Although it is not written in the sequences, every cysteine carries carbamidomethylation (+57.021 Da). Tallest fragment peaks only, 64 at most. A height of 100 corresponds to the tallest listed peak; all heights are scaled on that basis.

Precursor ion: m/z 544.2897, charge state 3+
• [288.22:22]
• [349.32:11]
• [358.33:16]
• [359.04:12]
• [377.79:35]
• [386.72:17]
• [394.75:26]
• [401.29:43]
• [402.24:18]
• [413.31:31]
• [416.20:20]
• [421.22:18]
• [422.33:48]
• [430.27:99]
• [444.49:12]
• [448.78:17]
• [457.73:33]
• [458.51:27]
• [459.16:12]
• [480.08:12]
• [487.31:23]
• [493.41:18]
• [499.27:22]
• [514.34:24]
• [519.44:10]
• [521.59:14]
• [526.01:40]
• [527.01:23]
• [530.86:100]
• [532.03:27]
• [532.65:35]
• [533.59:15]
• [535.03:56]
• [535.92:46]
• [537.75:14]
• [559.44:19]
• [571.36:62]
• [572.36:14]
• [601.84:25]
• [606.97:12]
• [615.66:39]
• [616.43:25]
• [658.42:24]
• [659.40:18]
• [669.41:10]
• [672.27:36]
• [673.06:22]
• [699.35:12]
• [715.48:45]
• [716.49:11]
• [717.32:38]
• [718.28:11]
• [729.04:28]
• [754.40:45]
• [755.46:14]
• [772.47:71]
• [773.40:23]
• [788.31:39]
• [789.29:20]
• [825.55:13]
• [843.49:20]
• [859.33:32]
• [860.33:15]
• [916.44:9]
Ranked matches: {"SKDEAWAAGGSGILLR": "99%"}
PTMs: none; Calculated monoisotopic mass: 1629.8475 Da; Mass error: -0.1 ppm; Backbone bonds with an ion: 10 of 15; From protein: Photosystem II stability/assembly factor (KP509_10G037400, A0A8T2U0Z2)
Identified fragments: 288.22 = y2 | 358.33 = y7++ | 386.72 = y8++ | 394.75 = b7++ | 401.29 = y3 | 422.33 = y9++ | 430.27 = b8++ | 457.73 = y10++ | 459.16 = b9++ | 487.31 = b10++ | 514.34 = y4 | 530.86 = b11++ | 559.44 = b12++ | 571.36 = y5 | 572.36 = y5 isotope | 615.66 = b13++ | 658.42 = y6 | 672.27 = b14++ | 699.35 = b6-H2O or y14-H2O++ | 715.48 = y7 | 716.49 = y7 isotope | 717.32 = b6 | 718.28 = b6 isotope | 729.04 = b15++ | 772.47 = y8 or y15++ | 788.31 = b7 | 789.29 = b7 isotope | 843.49 = y9 | 859.33 = b8 | 860.33 = b8 isotope | 916.44 = b9

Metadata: Sample source (organism): Ceratopteris richardii. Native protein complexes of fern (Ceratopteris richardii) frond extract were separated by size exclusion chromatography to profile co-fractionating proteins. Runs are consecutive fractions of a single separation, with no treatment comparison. Experimental condition: run type: fraction series; material: frond extract; extract: native extract, size exclusion chromatography. Digestion of the proteins employed trypsin. Spectra from Orbitrap Fusion. Expect fragment mass errors of up to 0.5 m/z.